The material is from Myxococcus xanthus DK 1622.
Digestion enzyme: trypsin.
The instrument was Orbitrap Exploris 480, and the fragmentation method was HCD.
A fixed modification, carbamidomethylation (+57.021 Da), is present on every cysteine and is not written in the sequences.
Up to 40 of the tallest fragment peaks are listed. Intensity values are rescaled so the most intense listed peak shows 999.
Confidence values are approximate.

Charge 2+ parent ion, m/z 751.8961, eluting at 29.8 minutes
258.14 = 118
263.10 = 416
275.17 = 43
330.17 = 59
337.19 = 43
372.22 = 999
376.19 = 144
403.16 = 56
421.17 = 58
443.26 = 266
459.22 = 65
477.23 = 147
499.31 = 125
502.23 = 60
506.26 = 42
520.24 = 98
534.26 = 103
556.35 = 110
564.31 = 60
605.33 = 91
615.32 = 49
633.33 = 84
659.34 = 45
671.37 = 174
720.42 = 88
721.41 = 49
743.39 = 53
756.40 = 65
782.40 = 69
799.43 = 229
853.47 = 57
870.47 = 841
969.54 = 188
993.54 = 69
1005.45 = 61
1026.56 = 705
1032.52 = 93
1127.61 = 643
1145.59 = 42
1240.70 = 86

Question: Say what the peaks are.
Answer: 258.14: y(2)-NH3+; 263.10: b(2)+; 275.17: y(2)+; 330.17: internal-DIT; 372.22: y(3)+; 376.19: b(3)+; 443.26: y(4)+; 459.22: b(4)-H2O+; 477.23: b(4)+; 506.26: a(5)+; 534.26: b(5)+; 556.35: y(5)+; 564.31: y(11)++; 605.33: a(6)+; 615.32: b(6)-H2O+; 633.33: b(6)+; 671.37: y(6)+; 782.40: y(7)-NH3+; 799.43: y(7)+; 870.47: y(8)+; 969.54: y(9)+; 1026.56: y(10)+; 1127.61: y(11)+; 1240.70: y(12)+

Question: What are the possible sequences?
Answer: FDITGVAQDLAPQK, very strong

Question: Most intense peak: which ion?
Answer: m/z 372.22 is assigned as y(3)+, that is, the last 3 residues (PQK), charge 1+.

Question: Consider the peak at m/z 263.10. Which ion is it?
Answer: Peak m/z 263.10 -> b(2)+: the first 2 residues (FD), charge 1+.

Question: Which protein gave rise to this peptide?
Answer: Aconitate hydratase (acnA, Q1DCK3), residues 850 to 863.